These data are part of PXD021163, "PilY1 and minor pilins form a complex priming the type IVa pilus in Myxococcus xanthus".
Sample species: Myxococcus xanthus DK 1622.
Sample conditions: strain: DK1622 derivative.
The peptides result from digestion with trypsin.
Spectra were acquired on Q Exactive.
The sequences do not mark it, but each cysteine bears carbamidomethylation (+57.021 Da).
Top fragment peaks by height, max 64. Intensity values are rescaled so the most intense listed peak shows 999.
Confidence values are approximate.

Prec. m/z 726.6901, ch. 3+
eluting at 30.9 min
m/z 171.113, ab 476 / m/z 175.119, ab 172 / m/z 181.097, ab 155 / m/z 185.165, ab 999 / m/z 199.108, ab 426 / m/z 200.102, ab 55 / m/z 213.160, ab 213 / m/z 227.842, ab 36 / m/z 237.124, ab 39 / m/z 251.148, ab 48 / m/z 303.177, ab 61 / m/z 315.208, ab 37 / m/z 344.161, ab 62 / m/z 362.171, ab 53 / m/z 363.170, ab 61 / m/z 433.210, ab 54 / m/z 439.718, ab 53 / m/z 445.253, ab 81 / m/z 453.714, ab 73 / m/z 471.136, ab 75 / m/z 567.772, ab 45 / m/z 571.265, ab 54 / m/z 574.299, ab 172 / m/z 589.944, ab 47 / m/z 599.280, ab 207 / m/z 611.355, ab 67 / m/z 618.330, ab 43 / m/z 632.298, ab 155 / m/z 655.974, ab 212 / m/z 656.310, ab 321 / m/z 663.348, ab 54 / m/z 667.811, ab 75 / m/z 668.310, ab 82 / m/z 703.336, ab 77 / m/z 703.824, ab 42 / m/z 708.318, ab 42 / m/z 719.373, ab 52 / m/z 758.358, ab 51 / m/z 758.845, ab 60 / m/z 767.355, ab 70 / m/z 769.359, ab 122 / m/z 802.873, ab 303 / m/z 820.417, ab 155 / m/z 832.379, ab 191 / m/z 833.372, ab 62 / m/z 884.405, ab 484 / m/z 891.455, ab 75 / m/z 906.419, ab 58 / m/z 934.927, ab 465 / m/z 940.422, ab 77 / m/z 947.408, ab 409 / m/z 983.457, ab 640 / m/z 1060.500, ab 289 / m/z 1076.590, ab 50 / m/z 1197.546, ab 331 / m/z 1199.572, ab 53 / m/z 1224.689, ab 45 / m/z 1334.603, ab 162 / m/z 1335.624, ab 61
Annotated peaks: 175.12 (y1 +R) | 303.18 (y2 +Q) | 445.25 (y4 +AA) | 574.30 (y5 +E) | 703.34 (y6 +E) | 832.38 (y7 +E) | 947.41 (y8 +D) | 1060.50 (y9 +I) | 1197.55 (y10 +H) | 599.28 (y10^2) | 1334.60 (y11 +H) | 667.81 (y11^2) | 767.36 (y13^2 +QA) | 884.41 (y15^2 +YA) | 934.93 (y16^2 +T) | 983.46 (y17^2 +P) | 655.97 (y17^3) | 213.16 (b2 +LV) | 758.36 (y13-H2O^2) | 758.85 (y13-NH3^2) | 185.17 (a2) | 171.11 (internal-PT-CO) | 181.10 (internal-PT-H2O) | 199.11 (internal-PT) | 200.10 (internal-AQ) | 251.15 (internal-HI) | 344.16 (internal-PTY-H2O) | 362.17 (internal-PTY) | 433.21 (internal-PTYA) | 656.31 (y17^3 M+1) | 668.31 (y11^2 M+1)
Suggested sequence: LVPTYAQAHHIDEEEAAQR (confidence 0.99)
Molecular formula: C94H144N28O32
Monoisotopic mass: 2177.0501 Da
Error: -0.8 ppm
From protein: Uncharacterized protein (MXAN_6023, Q1CZL5)
Location: 24-42
Taxon: Myxococcus xanthus
Measured neutral mass: 2177.048 Da
Residues the ladder does not order: L1-V2, Y5-A6, Q7-A8